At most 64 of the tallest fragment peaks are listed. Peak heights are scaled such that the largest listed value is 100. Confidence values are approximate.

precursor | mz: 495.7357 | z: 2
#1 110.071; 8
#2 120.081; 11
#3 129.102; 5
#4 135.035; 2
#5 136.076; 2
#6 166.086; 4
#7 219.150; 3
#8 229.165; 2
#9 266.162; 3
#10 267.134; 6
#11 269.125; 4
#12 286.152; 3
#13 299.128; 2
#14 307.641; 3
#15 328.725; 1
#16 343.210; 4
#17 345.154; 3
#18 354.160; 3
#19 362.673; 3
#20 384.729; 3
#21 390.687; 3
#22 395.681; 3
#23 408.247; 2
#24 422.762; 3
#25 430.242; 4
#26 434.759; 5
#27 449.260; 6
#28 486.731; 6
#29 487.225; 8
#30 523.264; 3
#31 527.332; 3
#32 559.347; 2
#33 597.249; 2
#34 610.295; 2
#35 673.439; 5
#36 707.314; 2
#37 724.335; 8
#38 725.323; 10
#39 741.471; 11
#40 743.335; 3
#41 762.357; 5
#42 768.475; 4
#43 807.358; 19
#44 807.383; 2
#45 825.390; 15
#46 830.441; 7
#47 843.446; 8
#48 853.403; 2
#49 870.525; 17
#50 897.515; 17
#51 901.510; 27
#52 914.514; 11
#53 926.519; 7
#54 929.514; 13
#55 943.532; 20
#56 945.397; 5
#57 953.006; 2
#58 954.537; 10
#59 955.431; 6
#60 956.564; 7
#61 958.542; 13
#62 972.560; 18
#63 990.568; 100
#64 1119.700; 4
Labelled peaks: [(166.086, "y1"), (267.134, "y2"), (597.249, "y5"), (853.403, "y8"), (266.162, "b2"), (523.264, "b5"), (610.295, "b6"), (724.335, "b7"), (362.673, "b7++"), (825.390, "b8"), (707.314, "b7-NH3"), (354.160, "b7-NH3++"), (807.383, "b8-H2O"), (486.731, "parent-H2O++"), (487.225, "parent-NH3++"), (110.071, "immonium H"), (120.081, "immonium F")]
Plausible peptides: {"HKAGESNTF": "99%"}
PTMs: none; Elemental formula: C42H63N13O15; Cleavages seen: 7 of 8; From protein: TOG array regulator of axonemal microtubules protein 1 (TOGARAM1, Q9Y4F4); Protein's organism: Homo sapiens

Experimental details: Derived from Homo sapiens. Conditions of this sample: material: primary tumor tissue (colon); clinical group: colorectal adenocarcinoma; extract: HLA class I peptides (W6/32 immunoprecipitation). The peptides were analyzed without enzymatic digestion. The mass spectrometer used for acquisition was Orbitrap Ascend.